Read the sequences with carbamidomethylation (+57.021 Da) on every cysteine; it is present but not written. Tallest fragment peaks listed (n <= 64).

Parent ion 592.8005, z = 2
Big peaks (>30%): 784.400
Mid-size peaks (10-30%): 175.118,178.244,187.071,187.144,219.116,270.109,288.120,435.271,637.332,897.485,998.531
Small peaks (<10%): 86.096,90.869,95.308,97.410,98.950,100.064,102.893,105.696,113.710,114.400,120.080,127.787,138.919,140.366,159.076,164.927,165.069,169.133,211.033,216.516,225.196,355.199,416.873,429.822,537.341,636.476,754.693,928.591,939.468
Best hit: GETIFSDFIR
How sure: high, 99%
Chemical formula: C54H81N13O17
Calculated mass: 1183.5873 Da
Matched intensity: 60%
Bond coverage: 6 of 9
Neutral mass: 1183.586 Da
Marked peaks:
y1+ 175.118
y3+ 435.271
y5+ 637.332
y6+ 784.400
y7+ 897.485
y8+ 998.531
b2+ 187.071
b3+ 288.120
b3-H2O+ 270.109
a2+ 159.076
imm L/I 86.096
imm F 120.080

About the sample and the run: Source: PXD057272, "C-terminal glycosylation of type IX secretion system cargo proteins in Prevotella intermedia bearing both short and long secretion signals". Organism: Prevotella intermedia ATCC 25611 = DSM 20706. Recorded for this sample: strain: ATCC 25611; medium: brain-heart infusion and tryptic soy broth with hemin, vitamin K and cysteine; time: 24 h growth. The sample was digested using trypsin. The mass spectrometer used for acquisition was Orbitrap Fusion Lumos.